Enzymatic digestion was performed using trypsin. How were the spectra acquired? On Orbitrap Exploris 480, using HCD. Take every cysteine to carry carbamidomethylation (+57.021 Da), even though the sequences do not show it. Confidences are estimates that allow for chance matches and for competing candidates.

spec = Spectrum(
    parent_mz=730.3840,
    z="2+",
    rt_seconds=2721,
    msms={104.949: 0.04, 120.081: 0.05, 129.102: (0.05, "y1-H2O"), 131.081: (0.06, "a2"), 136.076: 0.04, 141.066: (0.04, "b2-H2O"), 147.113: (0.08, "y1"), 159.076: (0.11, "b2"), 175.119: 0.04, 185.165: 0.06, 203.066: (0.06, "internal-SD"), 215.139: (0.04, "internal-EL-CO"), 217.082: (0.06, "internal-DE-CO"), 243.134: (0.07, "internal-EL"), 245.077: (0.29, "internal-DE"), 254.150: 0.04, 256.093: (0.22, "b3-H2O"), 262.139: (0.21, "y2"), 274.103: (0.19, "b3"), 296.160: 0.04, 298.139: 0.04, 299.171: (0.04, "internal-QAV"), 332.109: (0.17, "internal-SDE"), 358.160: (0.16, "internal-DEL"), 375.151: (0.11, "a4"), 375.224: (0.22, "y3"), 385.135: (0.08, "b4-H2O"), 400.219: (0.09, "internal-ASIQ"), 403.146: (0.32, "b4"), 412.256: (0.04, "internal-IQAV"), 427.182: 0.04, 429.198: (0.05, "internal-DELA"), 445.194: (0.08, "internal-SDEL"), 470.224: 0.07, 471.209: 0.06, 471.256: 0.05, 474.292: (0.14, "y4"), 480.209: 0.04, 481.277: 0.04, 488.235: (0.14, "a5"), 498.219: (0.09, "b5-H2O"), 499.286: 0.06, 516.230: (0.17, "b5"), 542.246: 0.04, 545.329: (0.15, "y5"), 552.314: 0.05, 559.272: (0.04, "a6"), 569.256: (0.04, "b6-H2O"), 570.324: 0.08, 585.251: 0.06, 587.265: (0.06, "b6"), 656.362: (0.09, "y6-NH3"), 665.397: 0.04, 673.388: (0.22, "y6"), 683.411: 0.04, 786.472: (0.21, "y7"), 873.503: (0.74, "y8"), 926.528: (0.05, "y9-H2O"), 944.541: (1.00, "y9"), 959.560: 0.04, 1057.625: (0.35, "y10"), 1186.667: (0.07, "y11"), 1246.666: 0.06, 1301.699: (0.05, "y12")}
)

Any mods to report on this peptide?
No, nothing to report.

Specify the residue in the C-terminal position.
The residue is lysine (K).

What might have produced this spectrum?
ASDELASIQAVIDK (very strong, 99%)

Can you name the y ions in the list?
y1, y2, y3, y4, y5, y6, y7, y8, y9, y10, y11 and y12.

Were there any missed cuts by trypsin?
No missed sites.

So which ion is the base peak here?
The ion at m/z 944.541 is y9, corresponding to the last 9 residues (ASIQAVIDK), charge 1+.